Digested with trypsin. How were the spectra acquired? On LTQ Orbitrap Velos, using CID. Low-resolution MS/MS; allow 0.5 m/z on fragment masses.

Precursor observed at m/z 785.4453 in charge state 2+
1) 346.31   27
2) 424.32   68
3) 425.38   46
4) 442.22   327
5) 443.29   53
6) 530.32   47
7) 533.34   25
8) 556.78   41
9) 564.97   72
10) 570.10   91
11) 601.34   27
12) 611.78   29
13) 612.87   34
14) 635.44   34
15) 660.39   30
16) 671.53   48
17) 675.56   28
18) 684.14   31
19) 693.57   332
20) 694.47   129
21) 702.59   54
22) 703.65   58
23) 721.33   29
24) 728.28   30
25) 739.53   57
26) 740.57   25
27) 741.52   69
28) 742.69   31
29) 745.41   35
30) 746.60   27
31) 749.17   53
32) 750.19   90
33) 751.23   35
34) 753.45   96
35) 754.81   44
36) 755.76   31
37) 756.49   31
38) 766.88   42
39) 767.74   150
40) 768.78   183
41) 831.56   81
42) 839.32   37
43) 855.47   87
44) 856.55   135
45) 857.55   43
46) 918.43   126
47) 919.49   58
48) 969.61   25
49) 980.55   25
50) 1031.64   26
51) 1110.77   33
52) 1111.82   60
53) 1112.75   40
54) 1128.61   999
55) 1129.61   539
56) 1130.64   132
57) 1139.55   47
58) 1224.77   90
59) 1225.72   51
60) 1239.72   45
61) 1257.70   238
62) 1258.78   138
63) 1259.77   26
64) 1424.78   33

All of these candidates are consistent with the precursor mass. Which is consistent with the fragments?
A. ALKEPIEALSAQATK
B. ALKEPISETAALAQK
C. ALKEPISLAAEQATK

(B)

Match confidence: very strong
Ion assignments:
346.31 → y3
530.32 → y5
601.34 → y6
702.59 → y7
831.56 → y8
918.43 → y9
1031.64 → y10
1128.61 → y11
564.97 → y11^2+
1257.70 → y12
693.57 → y13^2+
750.19 → y14^2+
442.22 → b4
739.53 → b7
969.61 → b9
1224.77 → b12
1110.77 → y11-H2O
1239.72 → y12-H2O
424.32 → b4-H2O
635.44 → b6-NH3
721.33 → b7-H2O
443.29 → b4 isotope
740.57 → b7 isotope
919.49 → y9 isotope
1129.61 → y11 isotope
1225.72 → b12 isotope
1258.78 → y12 isotope